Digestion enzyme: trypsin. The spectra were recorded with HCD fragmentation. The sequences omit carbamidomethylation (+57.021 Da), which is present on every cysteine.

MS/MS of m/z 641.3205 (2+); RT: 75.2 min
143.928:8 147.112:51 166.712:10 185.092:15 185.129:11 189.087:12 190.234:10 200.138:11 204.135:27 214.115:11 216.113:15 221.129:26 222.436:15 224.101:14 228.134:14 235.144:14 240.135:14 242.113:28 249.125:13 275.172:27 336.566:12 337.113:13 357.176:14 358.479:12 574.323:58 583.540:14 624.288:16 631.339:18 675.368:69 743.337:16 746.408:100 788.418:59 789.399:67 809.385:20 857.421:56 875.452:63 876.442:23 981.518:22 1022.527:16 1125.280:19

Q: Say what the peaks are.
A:
y1+ +K: 147.112
y2+ +G: 204.135
y3+ +A: 275.172
y6+ +GLE: 574.323
y7+ +T: 675.368
y8+ +A: 746.408
y9+ +E: 875.452
y10+ +F: 1022.527
b3-H2O+: 242.113
internal-TF-CO: 221.129
internal-TF: 249.125

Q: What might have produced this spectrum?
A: GTTFEATGLEAGK
Posterior probability: 0.99
Other possibilities: nothing close

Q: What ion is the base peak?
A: At m/z 746.408 the ion is y8+, which denotes the last 8 residues (ATGLEAGK), charge 1+.

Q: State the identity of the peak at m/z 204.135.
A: The annotation at m/z 204.135 is y2+, which stands for the last 2 residues (GK), charge 1+.